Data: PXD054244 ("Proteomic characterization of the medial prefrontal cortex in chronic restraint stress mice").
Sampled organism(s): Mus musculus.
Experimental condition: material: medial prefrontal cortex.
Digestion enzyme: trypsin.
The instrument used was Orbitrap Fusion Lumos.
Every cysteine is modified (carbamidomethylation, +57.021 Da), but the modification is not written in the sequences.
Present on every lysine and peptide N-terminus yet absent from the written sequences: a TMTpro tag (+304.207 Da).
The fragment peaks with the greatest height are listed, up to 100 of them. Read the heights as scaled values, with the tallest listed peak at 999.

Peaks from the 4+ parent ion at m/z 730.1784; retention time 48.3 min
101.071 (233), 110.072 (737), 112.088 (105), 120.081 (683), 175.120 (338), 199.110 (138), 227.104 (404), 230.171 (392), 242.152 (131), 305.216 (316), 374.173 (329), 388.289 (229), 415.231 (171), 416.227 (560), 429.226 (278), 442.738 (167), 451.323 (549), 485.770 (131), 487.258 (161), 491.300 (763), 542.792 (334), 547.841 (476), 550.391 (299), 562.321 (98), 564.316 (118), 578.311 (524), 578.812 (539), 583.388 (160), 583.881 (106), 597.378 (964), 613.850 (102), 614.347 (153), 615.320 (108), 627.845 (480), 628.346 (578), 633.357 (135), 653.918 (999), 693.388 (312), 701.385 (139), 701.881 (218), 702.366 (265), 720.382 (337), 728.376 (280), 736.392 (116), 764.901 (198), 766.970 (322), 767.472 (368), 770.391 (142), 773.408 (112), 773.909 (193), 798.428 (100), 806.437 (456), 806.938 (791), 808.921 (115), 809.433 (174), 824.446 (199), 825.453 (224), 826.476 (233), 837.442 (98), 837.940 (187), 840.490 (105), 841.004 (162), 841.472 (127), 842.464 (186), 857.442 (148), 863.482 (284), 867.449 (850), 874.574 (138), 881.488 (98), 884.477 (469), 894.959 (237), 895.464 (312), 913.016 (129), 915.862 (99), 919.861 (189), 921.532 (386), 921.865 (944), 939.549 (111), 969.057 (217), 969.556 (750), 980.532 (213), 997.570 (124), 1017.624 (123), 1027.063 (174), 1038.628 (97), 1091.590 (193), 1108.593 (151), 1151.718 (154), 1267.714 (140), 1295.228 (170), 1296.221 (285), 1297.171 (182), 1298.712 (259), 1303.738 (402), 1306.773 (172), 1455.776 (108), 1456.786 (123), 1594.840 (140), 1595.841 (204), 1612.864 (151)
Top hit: KEDLVLPEFLQLPSQRPGSR, very high, 99%
Formula: C119[13C]14H219N31[15N]4O37
Theoretical neutral mass: 2916.6682 Da
Precursor error: +5.6 ppm
Species: Mus musculus
Precursor neutral mass: 2916.684 Da
Order taken from the database: K1-D3, P7-E8, L10-Q11, P13-R16, P17-S19
Fragment annotation: 101.071 [imm. Q] | 112.088 [imm. R-NH3] | 120.081 [imm. F] | 175.120 [y(1)] | 305.216 [whole tag] | 374.173 [int(PEF)] | 416.227 [y(4)] | 442.738 [y(8)++] | 487.258 [int(LPEF)] | 491.300 [b(3)++] | 547.841 [b(4)++] | 597.378 [b(5)++] | 615.320 [int(PEFLQ)] | 653.918 [b(6)++] | 693.388 [y(12)++] | 766.970 [b(8)++] | 767.472 [b(8)++ isotope] | 770.391 [y(7)-NH3] | 806.437 [y(14)++] | 806.938 [y(14)++ isotope] | 840.490 [b(9)++] | 867.449 [y(8)-NH3] | 884.477 [y(8)] | 969.057 [y(17)++] | 980.532 [y(9)-NH3] | 997.570 [y(9)] | 1017.624 [b(12)++] | 1108.593 [y(10)-NH3] | 1594.840 [y(14)-NH3] | 1595.841 [y(14)-NH3 isotope]